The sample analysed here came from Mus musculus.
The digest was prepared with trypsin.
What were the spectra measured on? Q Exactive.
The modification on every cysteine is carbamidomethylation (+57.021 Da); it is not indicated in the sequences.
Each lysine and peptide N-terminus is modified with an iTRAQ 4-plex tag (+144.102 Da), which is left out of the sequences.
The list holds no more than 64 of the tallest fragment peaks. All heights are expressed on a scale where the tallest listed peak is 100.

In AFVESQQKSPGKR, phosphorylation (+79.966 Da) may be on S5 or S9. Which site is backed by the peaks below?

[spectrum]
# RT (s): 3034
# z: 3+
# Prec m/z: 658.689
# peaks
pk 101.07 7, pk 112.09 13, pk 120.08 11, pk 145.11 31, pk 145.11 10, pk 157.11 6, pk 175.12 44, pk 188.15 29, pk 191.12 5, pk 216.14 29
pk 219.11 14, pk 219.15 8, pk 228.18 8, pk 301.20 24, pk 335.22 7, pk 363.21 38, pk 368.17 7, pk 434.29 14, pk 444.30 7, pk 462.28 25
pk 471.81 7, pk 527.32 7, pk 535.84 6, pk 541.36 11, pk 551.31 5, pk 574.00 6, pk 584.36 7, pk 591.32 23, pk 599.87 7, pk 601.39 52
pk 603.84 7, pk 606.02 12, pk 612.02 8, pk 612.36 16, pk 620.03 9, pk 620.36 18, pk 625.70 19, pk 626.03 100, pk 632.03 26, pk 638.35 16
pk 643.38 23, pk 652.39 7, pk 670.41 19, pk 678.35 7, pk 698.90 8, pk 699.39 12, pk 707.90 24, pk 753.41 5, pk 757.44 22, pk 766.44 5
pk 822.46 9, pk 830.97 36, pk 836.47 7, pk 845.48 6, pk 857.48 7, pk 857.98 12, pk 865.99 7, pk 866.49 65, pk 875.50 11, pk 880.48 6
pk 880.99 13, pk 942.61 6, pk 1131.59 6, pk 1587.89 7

There is a fit between b8^2+ at 603.84 and b5 at 678.35 and S9, and none between b8^2+ at 603.84 and b5 at 678.35 and S5. The modification is located at S9, i.e. AFVESQQKS[Phospho]PGKR.

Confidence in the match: very strong
What each peak is:
- 101.07: imm. Q
- 112.09: imm. R-NH3
- 120.08: imm. F
- 145.11: whole tag
- 157.11: y1-H2O
- 175.12: y1
- 188.15: a1
- 216.14: b1
- 301.20: y4^2+
- 335.22: a2
- 363.21: b2
- 434.29: a3
- 462.28: b3
- 471.81: y6-H3PO4^2+
- 535.84: y7-H3PO4^2+
- 584.36: y4-NH3
- 591.32: b4
- 599.87: y8-H3PO4^2+
- 601.39: y4
- 603.84: b8^2+
- 626.03: precursor-H3PO4^3+
- 638.35: b9-H3PO4^2+
- 643.38: y9-H3PO4^2+
- 670.41: y5-H3PO4
- 678.35: b5
- 707.90: y10-H3PO4^2+
- 757.44: y11-H3PO4^2+
- 830.97: y12-H3PO4^2+
- 942.61: y6-H3PO4